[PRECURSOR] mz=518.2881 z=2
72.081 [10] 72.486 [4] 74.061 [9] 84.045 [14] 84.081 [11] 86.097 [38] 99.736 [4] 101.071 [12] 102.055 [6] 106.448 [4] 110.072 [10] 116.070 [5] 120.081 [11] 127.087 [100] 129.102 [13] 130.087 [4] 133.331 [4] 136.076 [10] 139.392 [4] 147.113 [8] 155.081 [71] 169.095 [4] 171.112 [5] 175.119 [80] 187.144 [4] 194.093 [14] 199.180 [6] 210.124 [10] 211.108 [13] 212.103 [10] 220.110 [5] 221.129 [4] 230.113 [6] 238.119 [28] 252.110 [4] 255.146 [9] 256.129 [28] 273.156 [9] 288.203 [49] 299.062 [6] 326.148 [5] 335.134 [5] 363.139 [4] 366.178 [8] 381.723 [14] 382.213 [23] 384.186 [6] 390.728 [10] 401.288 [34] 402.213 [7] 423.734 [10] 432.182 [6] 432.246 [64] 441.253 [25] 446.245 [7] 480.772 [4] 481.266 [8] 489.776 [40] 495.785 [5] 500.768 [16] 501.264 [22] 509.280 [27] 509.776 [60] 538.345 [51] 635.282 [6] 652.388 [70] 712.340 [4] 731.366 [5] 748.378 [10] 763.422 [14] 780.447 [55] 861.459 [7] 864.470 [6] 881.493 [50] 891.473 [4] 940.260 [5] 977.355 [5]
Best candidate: GPTQNHILR
Probability: 0.99
Mods: none | Theoretical neutral mass: 1034.5621 Da | Taxon: Bos taurus
Assignments: y1 175.119, y2 288.203, y3 401.288, y4 538.345, y5 652.388, y6 780.447, y6 2+ 390.728, y7 881.493, y7 2+ 441.253, y8 2+ 489.776, b2 155.081, b3 256.129, b4 384.186, b6 635.282, b7 748.378, b8 861.459, y6-NH3 763.422, y6-NH3 2+ 382.213, y7-NH3 864.470, y7-H2O 2+ 432.246, y8-H2O 2+ 480.772, y8-NH3 2+ 481.266, b3-H2O 238.119, b4-H2O 366.178, a2 127.087, parent-H2O 2+ 509.280, parent-NH3 2+ 509.776, int(TQ-H2O) 212.103, int(TQ) 230.113, int(NH) 252.110, Imm-T 74.061, Imm-Q-NH3 84.045, Imm-L/I 86.097, Imm-Q 101.071, Imm-H 110.072

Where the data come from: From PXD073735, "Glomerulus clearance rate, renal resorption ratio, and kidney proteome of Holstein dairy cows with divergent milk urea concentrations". Origin (species): Bos taurus. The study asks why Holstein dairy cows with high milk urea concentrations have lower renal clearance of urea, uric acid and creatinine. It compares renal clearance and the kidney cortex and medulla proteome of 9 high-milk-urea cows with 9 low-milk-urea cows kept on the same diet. Enzyme: trypsin. Spectra were acquired on Q Exactive HF.